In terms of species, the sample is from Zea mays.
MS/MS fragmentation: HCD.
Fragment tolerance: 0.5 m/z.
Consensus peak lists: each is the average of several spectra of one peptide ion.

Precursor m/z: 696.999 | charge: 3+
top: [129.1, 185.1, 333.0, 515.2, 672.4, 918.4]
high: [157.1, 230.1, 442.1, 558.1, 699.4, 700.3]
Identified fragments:
333.0 → y3 +ADK
918.4 → y8
515.2 → b5
129.1 → y1-18
Leading candidate: SQVEALEDALDVEDLEADK
How sure: about even, 60%
Also possible: none